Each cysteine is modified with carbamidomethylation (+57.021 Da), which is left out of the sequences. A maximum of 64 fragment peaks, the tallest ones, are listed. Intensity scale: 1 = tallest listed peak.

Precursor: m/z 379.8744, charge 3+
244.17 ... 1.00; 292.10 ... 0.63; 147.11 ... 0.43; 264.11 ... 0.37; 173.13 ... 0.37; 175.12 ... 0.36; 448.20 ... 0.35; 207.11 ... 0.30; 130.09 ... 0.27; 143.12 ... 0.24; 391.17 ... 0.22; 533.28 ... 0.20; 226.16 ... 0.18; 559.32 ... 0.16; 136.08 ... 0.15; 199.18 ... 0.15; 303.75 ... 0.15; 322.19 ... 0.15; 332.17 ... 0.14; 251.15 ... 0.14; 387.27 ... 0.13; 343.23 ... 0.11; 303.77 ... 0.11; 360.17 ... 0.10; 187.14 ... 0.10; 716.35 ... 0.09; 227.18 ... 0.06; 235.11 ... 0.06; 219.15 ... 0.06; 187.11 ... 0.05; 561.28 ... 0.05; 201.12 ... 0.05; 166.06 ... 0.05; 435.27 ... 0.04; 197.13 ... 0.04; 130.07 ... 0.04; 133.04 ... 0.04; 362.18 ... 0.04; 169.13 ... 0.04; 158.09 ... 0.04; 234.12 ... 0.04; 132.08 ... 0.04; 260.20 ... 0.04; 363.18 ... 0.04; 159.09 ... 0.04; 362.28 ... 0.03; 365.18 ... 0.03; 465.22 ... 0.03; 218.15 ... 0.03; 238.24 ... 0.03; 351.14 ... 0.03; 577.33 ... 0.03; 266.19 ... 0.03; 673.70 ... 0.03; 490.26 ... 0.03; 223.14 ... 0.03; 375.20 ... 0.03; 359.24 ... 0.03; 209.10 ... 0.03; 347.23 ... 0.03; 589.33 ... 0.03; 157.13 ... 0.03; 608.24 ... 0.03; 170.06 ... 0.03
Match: N[-17.0265]GHVGISFVPK (confidence 0.70)
Neutral mass: 1136.601 Da
Peak identities: y1-NH3 130.09, y1 147.11, VP-CO internal 169.13, IS-CO internal 173.13, VP internal 197.13, IS internal 201.12, SF-CO internal 207.11, y2-H2O 226.16, SF internal 235.11, y2 244.17, a3 264.11, b3 292.10, y3 343.23, a4 363.18, b4 391.17, b5 448.20, a6 533.28, y5-H2O 559.32, b6 561.28, y5 577.33

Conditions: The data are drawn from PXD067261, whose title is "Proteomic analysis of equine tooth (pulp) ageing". Derived from Equus caballus. Sample conditions: material: dental pulp of cheek tooth; extract: guanidine hydrochloride extract. The protein sample was treated with trypsin for digestion. Instrument used: Q Exactive HF.